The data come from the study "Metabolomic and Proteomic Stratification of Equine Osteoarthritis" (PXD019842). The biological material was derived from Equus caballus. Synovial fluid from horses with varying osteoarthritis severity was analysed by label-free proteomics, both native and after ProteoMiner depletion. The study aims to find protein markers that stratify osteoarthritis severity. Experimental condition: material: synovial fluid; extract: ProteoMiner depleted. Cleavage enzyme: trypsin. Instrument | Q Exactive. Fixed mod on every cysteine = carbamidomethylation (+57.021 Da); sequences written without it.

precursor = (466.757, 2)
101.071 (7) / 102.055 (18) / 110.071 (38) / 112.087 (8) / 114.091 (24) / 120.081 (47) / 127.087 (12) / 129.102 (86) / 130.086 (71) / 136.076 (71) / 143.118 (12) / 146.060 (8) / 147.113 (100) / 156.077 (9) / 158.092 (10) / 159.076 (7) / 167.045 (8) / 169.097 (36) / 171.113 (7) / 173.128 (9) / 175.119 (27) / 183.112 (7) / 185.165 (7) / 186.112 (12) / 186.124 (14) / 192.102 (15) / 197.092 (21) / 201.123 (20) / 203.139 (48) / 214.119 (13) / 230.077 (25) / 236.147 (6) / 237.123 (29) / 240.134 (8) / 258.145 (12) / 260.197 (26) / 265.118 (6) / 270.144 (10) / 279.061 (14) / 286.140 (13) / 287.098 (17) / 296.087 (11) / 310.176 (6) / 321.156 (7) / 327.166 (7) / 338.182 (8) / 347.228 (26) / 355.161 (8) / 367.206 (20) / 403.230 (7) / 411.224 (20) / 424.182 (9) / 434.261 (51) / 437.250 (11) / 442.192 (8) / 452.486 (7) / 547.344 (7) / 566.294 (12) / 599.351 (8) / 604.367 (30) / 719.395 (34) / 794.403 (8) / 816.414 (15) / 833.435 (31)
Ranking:
1. VNDGLSSLK (very high, 99%)
Matched intensity: 45%; Bonds covered: 8 of 8; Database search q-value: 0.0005; Protein: Apolipoprotein C-III (APOC3, P0DN28); Location: 61-69; Specificity: one end was not made by the enzyme
Fragment matches: 129.102 = y1-H2O; 130.086 = y1-NH3; 147.113 = y1; 186.124 = a2; 197.092 = b2-NH3; 214.119 = b2; 240.134 = int. GLS-H2O; 258.145 = int. GLS; 260.197 = y2; 286.140 = int. DGL; 287.098 = int. NDG; 347.228 = y3; 434.261 = y4; 547.344 = y5; 604.367 = y6; 719.395 = y7; 816.414 = y8-NH3; 833.435 = y8